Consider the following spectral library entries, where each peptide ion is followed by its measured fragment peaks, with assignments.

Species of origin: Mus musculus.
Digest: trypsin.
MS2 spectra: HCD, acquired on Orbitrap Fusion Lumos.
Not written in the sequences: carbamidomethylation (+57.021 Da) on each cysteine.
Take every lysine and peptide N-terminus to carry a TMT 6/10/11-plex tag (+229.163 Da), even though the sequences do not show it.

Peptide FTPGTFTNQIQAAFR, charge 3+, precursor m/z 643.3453
(120.081) 0.464 (immonium F)
(171.112) 0.117 (internal-TP-28)
(175.119) 0.291 (y1)
(178.305) 0.219
(178.312) 0.103
(181.097) 0.225 (internal-TP-18)
(199.107) 0.102 (internal-TP)
(230.170) 0.849 (whole tag)
(242.150) 0.120 (internal-QI)
(243.109) 0.113 (internal-NQ)
(248.180) 0.278
(300.681) 0.120
(305.160) 0.203 (y2-17)
(322.187) 0.113 (y2)
(329.238) 0.105
(349.244) 0.107 (a1)
(350.215) 0.110
(376.275) 0.747
(377.238) 0.307 (b1)
(393.224) 0.163 (y3)
(417.739) 0.101
(418.241) 0.103
(434.260) 0.102
(443.282) 0.128
(450.254) 0.303
(450.291) 0.148 (a2)
(464.261) 0.284 (y4)
(471.313) 0.103
(475.344) 0.409
(478.286) 0.956 (b2)
(489.358) 0.184
(523.316) 0.119
(569.329) 0.133
(572.323) 0.316
(575.293) 0.121 (y5-17)
(590.370) 0.103
(592.320) 0.704 (y5)
(597.323) 1.000
(602.370) 0.112
(629.360) 0.237
(630.364) 0.444
(632.360) 0.491 (b4)
(647.393) 0.375
(682.412) 0.134
(689.381) 0.174
(705.406) 0.713 (y6)
(710.407) 0.550
(715.396) 0.428 (b5-18)
(733.408) 0.767 (b5)
(743.449) 0.322
(792.971) 0.119
(794.460) 0.450
(806.431) 0.144
(810.472) 0.106
(816.438) 0.119 (y7-17)
(833.463) 0.192 (y7)
(838.466) 0.588
(852.482) 0.114 (a6)
(872.510) 0.117
(880.476) 0.211 (b6)
(930.479) 0.120 (y8-17)
(947.501) 0.229 (y8)
(982.528) 0.131
(1049.555) 0.164
Estimated confidence: firm, 99%